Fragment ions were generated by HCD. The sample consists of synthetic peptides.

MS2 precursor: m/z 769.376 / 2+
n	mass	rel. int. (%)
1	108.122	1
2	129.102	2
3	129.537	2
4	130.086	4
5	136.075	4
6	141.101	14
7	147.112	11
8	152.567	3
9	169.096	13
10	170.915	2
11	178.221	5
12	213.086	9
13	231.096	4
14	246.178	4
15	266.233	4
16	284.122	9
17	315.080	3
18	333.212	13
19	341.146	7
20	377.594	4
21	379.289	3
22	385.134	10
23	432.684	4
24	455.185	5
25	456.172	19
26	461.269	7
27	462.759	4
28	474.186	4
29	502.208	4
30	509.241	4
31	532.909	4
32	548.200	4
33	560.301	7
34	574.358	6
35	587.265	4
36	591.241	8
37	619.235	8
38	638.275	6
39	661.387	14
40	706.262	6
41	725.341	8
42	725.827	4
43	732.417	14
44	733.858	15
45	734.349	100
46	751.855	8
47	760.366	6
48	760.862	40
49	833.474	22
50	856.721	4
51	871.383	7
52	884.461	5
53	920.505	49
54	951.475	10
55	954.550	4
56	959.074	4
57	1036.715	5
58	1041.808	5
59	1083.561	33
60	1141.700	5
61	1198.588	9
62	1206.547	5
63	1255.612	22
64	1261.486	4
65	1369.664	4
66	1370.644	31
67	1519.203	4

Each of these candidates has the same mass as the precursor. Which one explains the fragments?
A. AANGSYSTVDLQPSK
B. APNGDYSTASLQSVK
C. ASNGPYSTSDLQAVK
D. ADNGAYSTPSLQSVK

The answer is APNGDYSTASLQSVK, option B.

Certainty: 0.99
Explained peaks:
147.11  y1
246.18  y2
333.21  y3
461.27  y4
574.36  y5
661.39  y6
732.42  y7
833.47  y8
920.51  y9
1083.56  y10
1198.59  y11
1255.61  y12
1369.66  y13
733.86  y14^2
169.10  b2
455.19  b5
129.10  y1-H2O
130.09  y1-NH3
725.34  y14-NH3^2
141.10  a2
760.37  parent-H2O^2
760.86  parent-NH3^2
136.08  Y immonium